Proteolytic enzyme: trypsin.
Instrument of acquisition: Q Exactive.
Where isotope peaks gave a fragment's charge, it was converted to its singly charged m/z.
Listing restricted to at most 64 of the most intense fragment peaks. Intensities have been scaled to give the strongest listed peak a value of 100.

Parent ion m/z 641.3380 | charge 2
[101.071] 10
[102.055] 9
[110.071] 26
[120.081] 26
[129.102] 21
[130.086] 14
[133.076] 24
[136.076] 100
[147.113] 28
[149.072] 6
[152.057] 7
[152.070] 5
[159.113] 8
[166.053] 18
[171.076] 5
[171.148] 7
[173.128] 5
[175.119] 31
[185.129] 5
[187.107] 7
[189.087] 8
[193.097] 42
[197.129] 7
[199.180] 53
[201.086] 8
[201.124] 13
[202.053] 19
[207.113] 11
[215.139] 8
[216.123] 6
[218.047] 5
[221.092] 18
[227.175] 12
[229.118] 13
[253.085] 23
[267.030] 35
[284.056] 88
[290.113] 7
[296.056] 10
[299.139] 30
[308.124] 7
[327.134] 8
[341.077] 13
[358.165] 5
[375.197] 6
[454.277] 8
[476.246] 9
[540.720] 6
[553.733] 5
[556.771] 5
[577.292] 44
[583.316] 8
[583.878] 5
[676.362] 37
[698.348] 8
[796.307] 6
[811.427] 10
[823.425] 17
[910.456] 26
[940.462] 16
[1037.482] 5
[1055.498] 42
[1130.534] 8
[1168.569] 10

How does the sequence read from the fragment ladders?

The precursor's neutral mass is 1280.661 Da, given m/z 641.3380 and charge 2+.

In the y series, reading runs from the C-terminus and begins at water plus a proton (19.018):
y1 147.113: +128.095 = K
y? 454.277: +307.164 = a stretch of undetermined residues
y? 583.316: +129.039 = E
y? 698.348: +115.032 = D
y? 811.427: +113.079 = L/I
y? 940.462: +129.035 = E
y? 1055.498: +115.036 = D
y? 1168.569: +113.071 = L/I
MH+ minus the last y ion: 113.10 = L/I

So far the sequence reads LLDELDE(307.164 Da)K, with masses in place of the unread parts. L = Leu or Ile.

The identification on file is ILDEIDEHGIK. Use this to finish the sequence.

HGI accounts for the 307.164 gap (calc. 307.164).
Its calculated mass is 1280.661 Da, and the precursor gives 1280.661.

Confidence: 99%
Peaks accounted for: immonium E 102.06 | immonium H 110.07 | y(1)-H2O 129.10 | y(1)-NH3 130.09 | y(1) 147.11 | a(2) 199.18 | b(2) 227.18 | y(4) 454.28 | y(5) 583.32 | y(6) 698.35 | y(7) 811.43 | y(8) 940.46 | y(9)-H2O 1037.48 | y(9) 1055.50 | y(10) 1168.57